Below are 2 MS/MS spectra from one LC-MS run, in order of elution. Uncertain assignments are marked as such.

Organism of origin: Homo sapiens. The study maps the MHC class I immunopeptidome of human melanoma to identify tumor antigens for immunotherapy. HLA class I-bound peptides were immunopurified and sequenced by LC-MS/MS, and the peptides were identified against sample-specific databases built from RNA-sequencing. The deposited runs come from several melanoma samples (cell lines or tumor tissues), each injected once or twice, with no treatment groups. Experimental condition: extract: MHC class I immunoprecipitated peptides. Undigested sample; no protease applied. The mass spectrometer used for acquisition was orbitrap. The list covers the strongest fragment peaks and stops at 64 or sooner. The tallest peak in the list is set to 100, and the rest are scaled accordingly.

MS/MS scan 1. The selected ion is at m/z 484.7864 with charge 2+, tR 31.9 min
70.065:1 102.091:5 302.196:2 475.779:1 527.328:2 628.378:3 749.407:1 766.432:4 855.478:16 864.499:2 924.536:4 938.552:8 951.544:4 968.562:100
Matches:
1. LRGDPARAL, probability 85%
Chemical formula: C41H73N15O12; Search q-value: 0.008
Peak annotations: y5 = 527.33 | y8 = 855.48 | b7 = 766.43 | b7-17 = 749.41 | prec-18^2 = 475.78 | prec = 968.56 | imm. P = 70.07

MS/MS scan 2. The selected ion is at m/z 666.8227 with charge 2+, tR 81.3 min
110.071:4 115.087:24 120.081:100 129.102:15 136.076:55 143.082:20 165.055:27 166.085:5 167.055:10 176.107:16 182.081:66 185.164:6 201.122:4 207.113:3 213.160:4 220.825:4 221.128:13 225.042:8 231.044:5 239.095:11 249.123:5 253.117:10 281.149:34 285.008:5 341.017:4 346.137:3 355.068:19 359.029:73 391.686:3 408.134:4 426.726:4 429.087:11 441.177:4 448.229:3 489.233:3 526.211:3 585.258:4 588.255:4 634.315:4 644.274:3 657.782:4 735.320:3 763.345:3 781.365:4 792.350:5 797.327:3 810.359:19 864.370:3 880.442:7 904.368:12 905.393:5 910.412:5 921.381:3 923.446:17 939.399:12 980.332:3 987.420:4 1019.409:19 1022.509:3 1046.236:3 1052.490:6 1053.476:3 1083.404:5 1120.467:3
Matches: unknown